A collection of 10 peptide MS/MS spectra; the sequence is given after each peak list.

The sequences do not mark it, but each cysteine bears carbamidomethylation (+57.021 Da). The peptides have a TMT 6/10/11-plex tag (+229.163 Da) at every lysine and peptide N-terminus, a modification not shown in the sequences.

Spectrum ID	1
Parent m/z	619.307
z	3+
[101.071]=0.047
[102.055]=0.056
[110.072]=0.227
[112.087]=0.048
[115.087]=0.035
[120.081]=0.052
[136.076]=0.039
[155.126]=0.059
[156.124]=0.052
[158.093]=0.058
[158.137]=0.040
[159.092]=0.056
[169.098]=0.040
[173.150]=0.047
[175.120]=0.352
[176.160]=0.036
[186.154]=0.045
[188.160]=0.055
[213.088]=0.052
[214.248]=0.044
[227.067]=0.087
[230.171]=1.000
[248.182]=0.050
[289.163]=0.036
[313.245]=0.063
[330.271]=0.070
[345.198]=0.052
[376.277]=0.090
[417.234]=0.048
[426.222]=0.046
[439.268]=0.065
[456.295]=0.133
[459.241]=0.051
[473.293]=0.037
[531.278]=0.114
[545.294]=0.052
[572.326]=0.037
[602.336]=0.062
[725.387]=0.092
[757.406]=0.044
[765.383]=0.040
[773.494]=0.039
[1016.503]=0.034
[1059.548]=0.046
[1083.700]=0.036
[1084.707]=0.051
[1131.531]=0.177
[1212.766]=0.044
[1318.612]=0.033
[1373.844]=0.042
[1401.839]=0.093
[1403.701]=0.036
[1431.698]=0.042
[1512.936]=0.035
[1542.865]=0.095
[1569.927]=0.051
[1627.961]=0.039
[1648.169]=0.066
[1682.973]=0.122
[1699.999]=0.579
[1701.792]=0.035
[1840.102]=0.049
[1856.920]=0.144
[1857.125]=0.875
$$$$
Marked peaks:
- 175.120: y1
- 289.163: y2
- 426.222: y3
- 725.387: y5
- 545.294: b2
- 1016.503: b6
- 1131.531: b7
- 158.093: y1-NH3
- 102.055: E immonium
- 110.072: H immonium
- 112.087: R-NH3 immonium
- 159.092: W immonium
- 230.171: whole tag
Top candidate: WEAERDDWLHNR (confidence 99%)

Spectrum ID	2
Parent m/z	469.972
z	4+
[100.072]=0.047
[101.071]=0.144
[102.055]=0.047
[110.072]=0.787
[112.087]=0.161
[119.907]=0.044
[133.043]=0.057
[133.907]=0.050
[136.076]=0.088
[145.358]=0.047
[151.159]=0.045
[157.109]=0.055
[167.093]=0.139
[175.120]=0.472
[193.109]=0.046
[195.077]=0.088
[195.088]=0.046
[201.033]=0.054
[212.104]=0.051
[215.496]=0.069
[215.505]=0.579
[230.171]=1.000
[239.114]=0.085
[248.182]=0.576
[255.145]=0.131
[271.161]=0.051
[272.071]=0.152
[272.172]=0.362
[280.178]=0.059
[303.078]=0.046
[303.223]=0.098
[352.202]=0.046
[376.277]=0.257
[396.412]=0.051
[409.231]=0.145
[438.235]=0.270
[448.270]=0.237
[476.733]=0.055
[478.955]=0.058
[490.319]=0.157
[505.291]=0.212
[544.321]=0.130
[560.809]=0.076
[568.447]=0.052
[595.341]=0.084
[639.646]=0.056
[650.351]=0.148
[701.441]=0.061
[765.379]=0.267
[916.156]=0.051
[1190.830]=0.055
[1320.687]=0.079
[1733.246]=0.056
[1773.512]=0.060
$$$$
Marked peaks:
- 376.277: y1
- 490.319: y2
- 650.351: y3
- 765.379: y4
- 110.072: H immonium
- 133.043: C(cam) immonium
- 230.171: whole tag
Top candidate: NPCTDGTHDCNK (confidence 90%)

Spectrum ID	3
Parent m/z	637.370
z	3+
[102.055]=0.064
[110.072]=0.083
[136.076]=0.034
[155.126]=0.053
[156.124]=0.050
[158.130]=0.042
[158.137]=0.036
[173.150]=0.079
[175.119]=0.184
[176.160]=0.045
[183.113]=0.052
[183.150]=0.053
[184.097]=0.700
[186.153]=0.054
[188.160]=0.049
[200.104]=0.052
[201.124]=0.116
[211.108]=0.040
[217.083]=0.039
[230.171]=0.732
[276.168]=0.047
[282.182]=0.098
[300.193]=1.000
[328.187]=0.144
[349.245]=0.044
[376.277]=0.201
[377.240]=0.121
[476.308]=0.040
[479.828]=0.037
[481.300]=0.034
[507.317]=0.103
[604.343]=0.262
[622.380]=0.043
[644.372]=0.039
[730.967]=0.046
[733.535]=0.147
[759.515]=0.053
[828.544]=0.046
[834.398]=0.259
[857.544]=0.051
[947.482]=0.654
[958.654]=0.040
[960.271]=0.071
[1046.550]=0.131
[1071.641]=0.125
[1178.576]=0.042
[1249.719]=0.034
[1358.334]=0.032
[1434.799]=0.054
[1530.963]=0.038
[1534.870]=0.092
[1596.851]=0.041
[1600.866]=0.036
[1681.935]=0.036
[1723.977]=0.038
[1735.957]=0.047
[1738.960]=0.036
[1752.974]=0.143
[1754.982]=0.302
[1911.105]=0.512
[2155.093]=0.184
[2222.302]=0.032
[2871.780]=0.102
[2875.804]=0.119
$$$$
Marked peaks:
- 376.277: y1
- 733.535: y2
- 1249.719: y7
- 1434.799: y9
- 377.240: b1
- 476.308: b2
- 349.245: a1
- 102.055: E immonium
- 230.171: whole tag
Top candidate: FVGQSGQEDKK (confidence 90%)

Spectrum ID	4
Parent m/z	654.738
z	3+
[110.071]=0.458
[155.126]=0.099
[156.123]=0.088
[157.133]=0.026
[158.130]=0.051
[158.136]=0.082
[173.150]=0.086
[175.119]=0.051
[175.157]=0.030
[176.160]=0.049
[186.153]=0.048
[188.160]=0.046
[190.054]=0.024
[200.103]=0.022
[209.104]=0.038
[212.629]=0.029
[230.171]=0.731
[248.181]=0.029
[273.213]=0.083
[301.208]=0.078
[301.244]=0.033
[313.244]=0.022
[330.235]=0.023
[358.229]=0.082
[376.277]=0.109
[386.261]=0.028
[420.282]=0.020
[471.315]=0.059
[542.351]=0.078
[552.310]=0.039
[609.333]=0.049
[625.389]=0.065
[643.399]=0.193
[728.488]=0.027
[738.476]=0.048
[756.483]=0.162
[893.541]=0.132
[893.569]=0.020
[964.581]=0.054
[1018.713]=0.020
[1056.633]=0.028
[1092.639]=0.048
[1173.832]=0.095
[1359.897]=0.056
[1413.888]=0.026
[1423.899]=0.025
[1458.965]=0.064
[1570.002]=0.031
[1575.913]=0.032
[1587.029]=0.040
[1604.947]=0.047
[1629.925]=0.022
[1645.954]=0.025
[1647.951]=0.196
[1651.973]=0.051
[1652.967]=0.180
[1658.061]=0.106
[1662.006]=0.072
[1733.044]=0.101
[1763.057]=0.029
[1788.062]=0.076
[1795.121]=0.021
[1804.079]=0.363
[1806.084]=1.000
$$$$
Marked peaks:
- 376.277: y1
- 893.569: y3
- 1056.633: y4
- 1413.888: y5
- 1662.006: y7
- 301.208: b1
- 273.213: a1
- 420.282: a2
- 230.171: whole tag
Top candidate: AFTKYCKK (confidence 90%)

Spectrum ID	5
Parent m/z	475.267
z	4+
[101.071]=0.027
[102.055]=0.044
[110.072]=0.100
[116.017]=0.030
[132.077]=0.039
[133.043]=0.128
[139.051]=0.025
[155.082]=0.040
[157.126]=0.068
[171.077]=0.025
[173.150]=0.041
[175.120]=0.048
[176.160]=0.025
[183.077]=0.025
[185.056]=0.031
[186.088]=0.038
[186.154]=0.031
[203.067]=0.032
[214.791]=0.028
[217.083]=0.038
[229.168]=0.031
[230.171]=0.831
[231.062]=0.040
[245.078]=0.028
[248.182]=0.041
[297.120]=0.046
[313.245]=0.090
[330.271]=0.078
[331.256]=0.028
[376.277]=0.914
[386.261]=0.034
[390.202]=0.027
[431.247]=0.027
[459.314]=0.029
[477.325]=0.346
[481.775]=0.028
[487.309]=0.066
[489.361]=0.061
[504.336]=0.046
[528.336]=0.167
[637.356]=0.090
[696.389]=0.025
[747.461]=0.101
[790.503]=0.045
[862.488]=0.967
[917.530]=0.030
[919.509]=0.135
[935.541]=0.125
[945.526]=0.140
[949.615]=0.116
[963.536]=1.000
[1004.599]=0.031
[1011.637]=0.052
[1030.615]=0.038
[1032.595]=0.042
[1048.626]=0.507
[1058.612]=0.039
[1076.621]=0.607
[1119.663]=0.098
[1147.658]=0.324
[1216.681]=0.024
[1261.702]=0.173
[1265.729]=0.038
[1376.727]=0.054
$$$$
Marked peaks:
- 376.277: y1
- 477.325: y2
- 637.356: y3
- 390.202: b1
- 747.461: b2
- 862.488: b3
- 963.536: b4
- 1076.621: b5
- 1147.658: b6
- 1261.702: b7
- 459.314: y2-H2O
- 945.526: b4-H2O
- 1058.612: b5-H2O
- 935.541: a4
- 1048.626: a5
- 1119.663: a6
- 186.088: int AN
- 217.083: int DT
- 133.043: C(cam) immonium
- 230.171: whole tag
Top candidate: CKDTLANCTK (confidence 99%)

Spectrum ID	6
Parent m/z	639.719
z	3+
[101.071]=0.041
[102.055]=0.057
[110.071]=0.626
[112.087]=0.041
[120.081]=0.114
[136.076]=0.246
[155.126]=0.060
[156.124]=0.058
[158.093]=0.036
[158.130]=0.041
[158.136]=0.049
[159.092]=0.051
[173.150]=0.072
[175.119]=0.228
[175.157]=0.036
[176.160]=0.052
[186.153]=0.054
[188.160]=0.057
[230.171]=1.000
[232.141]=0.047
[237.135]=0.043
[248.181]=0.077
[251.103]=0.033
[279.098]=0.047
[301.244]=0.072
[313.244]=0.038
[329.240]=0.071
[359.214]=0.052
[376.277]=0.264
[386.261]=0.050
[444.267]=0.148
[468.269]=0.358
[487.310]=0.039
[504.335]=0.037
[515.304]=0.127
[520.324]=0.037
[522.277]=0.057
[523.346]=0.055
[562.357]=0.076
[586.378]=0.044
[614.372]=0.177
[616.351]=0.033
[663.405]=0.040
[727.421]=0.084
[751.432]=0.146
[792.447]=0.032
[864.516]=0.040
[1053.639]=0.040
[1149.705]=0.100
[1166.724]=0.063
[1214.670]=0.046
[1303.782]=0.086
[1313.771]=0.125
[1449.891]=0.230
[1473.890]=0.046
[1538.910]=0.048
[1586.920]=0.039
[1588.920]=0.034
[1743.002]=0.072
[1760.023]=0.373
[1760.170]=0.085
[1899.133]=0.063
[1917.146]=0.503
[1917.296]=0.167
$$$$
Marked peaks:
- 175.119: y1
- 232.141: y2
- 468.269: y4
- 1053.639: y7
- 1166.724: y8
- 1303.782: y9
- 1473.890: y11
- 1588.920: y12
- 329.240: b1
- 444.267: b2
- 515.304: b3
- 614.372: b4
- 751.432: b5
- 864.516: b6
- 1449.891: b9
- 158.093: y1-NH3
- 1149.705: y8-NH3
- 301.244: a1
- 487.310: a3
- 586.378: a4
- 1917.146: precursor
- 110.071: H immonium
- 112.087: R-NH3 immonium
- 230.171: whole tag
Top candidate: VDAVHLLKDHVGR (confidence 99%)

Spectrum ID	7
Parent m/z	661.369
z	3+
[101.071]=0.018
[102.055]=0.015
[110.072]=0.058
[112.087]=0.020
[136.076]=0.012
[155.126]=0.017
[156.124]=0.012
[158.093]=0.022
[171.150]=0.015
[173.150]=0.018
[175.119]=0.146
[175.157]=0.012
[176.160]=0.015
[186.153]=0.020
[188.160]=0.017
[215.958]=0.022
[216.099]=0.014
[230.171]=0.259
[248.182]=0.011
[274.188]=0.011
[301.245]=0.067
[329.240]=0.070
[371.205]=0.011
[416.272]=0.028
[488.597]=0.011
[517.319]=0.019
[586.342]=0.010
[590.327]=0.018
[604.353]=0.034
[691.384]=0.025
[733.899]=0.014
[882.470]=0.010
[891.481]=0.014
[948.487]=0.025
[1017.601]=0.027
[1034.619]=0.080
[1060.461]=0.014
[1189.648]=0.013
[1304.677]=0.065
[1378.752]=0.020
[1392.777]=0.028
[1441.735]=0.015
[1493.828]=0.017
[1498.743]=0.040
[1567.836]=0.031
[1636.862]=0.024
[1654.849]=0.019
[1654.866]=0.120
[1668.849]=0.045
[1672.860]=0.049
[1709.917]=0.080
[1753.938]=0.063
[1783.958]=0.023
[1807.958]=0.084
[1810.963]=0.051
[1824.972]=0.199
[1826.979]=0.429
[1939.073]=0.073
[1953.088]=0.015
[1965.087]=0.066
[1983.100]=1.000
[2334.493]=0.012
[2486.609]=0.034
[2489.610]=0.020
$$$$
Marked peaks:
- 175.119: y1
- 274.188: y2
- 590.327: y5
- 1034.619: y7
- 1378.752: y10
- 329.240: b1
- 416.272: b2
- 517.319: b3
- 604.353: b4
- 691.384: b5
- 948.487: b7
- 1392.777: b9
- 1493.828: b10
- 158.093: y1-NH3
- 371.205: y3-NH3
- 1017.601: y7-NH3
- 586.342: b4-H2O
- 301.245: a1
- 101.071: Q immonium
- 102.055: E immonium
- 112.087: R-NH3 immonium
- 230.171: whole tag
Top candidate: VSTSSQESKTTNVR (confidence 99%)

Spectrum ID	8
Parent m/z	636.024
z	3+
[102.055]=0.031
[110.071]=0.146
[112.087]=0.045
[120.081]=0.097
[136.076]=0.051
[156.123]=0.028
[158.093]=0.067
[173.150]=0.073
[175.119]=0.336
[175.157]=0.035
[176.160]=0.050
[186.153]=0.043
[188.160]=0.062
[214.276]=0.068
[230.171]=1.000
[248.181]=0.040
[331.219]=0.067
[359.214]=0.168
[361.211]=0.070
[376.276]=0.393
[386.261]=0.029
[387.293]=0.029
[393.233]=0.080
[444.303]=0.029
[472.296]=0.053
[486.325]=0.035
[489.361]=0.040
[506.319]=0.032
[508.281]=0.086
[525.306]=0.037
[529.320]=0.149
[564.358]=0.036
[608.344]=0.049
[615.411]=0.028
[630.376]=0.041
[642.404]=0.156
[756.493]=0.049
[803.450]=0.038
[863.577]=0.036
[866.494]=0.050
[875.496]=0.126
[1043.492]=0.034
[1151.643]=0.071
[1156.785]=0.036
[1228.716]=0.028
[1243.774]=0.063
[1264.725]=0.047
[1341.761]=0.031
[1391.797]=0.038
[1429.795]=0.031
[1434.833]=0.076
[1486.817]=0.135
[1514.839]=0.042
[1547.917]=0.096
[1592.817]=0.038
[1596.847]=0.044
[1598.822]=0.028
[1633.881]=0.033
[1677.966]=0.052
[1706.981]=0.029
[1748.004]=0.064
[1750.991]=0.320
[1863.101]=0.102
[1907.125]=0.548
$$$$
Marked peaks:
- 175.119: y1
- 1043.492: y9
- 393.233: b1
- 506.319: b2
- 863.577: b3
- 1341.761: b7
- 158.093: y1-NH3
- 112.087: R-NH3 immonium
- 120.081: F immonium
- 136.076: Y immonium
- 230.171: whole tag
Top candidate: YIKYNSNSGFVR (confidence 90%)

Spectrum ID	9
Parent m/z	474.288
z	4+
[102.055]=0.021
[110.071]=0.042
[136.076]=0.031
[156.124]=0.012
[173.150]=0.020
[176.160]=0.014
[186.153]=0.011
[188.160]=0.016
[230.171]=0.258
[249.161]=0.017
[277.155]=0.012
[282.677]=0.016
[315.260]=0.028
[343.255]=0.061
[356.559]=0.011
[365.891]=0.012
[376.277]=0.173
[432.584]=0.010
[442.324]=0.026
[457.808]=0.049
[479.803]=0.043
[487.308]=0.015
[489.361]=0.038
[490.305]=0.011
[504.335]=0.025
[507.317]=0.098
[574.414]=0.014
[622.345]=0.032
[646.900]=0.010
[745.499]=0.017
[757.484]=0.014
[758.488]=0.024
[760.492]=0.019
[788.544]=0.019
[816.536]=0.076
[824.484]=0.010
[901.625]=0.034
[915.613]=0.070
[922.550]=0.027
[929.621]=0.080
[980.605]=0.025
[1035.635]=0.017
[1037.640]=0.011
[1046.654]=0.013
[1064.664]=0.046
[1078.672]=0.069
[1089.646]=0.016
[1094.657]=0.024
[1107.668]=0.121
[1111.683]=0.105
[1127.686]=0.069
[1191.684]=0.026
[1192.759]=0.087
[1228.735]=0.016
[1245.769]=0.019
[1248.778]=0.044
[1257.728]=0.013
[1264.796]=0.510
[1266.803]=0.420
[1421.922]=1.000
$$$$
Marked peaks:
- 376.277: y1
- 574.414: y3
- 745.499: b3
- 816.536: b4
- 929.621: b5
- 1191.684: b7
- 1127.686: b7-CH4SO
- 788.544: a4
- 901.625: a5
- 102.055: E immonium
- 230.171: whole tag
Top candidate: GTKALM[Oxidation]DEVVK (confidence 90%)

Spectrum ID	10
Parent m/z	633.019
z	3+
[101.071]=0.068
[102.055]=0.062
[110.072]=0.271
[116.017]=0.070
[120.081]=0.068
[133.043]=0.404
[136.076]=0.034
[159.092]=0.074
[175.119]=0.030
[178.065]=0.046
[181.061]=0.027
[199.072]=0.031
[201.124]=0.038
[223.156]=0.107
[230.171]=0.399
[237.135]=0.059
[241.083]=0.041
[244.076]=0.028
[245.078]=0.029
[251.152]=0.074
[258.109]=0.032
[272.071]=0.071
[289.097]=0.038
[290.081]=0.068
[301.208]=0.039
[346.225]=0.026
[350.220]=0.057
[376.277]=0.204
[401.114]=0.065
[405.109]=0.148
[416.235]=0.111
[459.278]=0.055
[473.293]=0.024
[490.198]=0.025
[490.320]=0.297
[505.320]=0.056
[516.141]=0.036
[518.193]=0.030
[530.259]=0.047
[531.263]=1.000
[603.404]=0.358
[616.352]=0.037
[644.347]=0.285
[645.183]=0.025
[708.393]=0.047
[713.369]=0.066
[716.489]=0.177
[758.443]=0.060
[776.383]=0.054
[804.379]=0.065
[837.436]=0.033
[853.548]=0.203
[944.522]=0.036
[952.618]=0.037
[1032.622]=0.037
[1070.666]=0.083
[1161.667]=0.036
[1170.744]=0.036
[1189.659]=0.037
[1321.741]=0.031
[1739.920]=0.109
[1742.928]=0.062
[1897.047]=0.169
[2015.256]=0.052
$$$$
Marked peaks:
- 376.277: y1
- 708.393: y5
- 837.436: y6
- 490.320: b2
- 1189.659: b7
- 473.293: y3-NH3
- 758.443: b4-NH3
- 944.522: b5-NH3
- 1161.667: a7
- 1897.047: precursor
- 102.055: E immonium
- 120.081: F immonium
- 159.092: W immonium
- 230.171: whole tag
Top candidate: FLREWVESMGGK (confidence 90%)

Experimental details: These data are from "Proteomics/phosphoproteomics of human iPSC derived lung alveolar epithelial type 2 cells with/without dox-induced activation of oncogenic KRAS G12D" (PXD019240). Organism: Homo sapiens. Digestion enzyme: trypsin. Acquisition instrument: Q Exactive HF-X. Where isotope peaks gave a fragment's charge, it was converted to its singly charged m/z.